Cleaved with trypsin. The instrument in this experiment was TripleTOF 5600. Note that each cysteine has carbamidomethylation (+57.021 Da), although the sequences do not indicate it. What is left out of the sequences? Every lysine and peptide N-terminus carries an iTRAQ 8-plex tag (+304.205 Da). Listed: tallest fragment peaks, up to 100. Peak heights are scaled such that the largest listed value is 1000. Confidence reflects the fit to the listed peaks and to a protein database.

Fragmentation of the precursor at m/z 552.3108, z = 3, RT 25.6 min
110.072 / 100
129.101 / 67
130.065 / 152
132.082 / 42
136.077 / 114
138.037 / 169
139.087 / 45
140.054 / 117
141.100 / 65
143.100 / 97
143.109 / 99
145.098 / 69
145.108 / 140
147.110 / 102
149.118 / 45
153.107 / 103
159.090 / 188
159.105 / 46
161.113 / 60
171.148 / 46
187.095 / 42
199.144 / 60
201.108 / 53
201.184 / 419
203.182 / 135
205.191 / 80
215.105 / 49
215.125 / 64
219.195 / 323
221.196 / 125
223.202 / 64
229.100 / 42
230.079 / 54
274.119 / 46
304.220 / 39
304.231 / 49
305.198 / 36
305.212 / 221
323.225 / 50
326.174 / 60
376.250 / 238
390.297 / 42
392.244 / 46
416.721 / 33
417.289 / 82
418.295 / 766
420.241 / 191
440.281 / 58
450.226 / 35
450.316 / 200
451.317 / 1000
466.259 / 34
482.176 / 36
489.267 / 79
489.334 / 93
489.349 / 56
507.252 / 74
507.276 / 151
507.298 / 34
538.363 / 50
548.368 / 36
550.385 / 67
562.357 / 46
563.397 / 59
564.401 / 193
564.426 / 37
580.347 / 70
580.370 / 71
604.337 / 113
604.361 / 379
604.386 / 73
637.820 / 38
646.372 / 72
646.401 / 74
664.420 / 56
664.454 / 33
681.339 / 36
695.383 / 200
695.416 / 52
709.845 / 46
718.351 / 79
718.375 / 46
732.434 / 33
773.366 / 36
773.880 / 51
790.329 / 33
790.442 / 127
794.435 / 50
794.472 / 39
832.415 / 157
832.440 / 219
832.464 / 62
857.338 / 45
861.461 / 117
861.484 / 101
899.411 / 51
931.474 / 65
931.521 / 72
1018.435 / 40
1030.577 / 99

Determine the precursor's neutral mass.
Evaluating 3 × (m/z − 1.00728) gives 1653.911 Da.

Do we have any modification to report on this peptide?
No modification to report.

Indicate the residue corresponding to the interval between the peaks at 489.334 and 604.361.
The interval measures 115.027 and matches aspartate (D), residue mass 115.027.

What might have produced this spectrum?
1) ALDWAVDEK (confidence 99%)

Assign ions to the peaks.
451.32: y1; 604.36: b3; 376.25: b1; 305.21: tag ion; 695.38: y3; 159.09: Imm-W; 790.44: b4; 861.48: b5; 489.33: b2; 580.37: y2; 562.36: y2-H2O

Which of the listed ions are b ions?
b1, b2, b3, b4 and b5.

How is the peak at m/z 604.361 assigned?
At m/z 604.361 the ion is b3, which denotes the first 3 residues (ALD), charge 1+.